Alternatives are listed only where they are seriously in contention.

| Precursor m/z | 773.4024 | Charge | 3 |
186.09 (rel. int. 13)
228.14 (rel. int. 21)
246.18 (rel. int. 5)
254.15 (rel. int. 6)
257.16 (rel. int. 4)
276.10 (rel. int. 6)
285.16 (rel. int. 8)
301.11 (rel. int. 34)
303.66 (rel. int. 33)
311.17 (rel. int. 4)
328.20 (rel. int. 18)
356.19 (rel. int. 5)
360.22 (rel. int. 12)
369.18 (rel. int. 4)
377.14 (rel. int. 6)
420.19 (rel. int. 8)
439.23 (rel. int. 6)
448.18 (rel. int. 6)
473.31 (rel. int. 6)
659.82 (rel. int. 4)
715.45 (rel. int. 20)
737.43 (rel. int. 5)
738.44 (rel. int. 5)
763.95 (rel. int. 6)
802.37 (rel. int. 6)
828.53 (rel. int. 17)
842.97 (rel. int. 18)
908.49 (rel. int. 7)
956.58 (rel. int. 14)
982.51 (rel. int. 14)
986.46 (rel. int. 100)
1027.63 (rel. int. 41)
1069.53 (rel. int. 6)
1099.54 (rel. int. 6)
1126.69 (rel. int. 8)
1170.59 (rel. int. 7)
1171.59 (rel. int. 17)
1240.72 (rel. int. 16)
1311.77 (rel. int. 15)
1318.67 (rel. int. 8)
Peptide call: GGLGAM(+15.99)MGTSQANVAQINKLNVK
Confidence in the match: 0.90
Other possibilities: GGLGAMM(+15.99)GTSQANVAQINKLNVK (0.10)
Formula: C96H168N30O32S2; Theoretical neutral mass: 2317.1882 Da; Mass error: -1.2 ppm; Matched intensity: 45%; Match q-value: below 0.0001; Species: Streptococcus mutans
Fragment assignments, taking the likeliest candidate: y9 = 1027.63 | b3 = 228.14 | y6 = 715.45 | y16^2 = 842.97 | a5 = 328.20 | y7 = 828.53 | y11 = 1240.72 | y12 = 1311.77 | y8 = 956.58 | y3 = 360.22 | b4 = 285.16 | y10 = 1126.69 | y17^2 = 908.49 | y14^2 = 763.95 | y4 = 473.31 | int GAM(+15.99) = 276.10 | y2 = 246.18 | b5 = 356.19 | a4 = 257.16
Probably mixed in: ANDFLPSGGSYQYK/2 at m/z 773.86, with b2 = 186.09 | b3 = 301.11 | b4 = 448.18 | b8 = 802.37 | y9 = 986.46 | y10 = 1099.54

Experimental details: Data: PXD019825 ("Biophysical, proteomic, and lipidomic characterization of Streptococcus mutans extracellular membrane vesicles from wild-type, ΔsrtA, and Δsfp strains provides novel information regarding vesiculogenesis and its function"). Biological source: Streptococcus mutans serotype C. Conditions of this sample: material: cytoplasmic membrane; medium: Terleckyj defined medium; genotype: wild type. The protein sample was treated with trypsin for digestion. Instrument for these spectra: Q Exactive HF.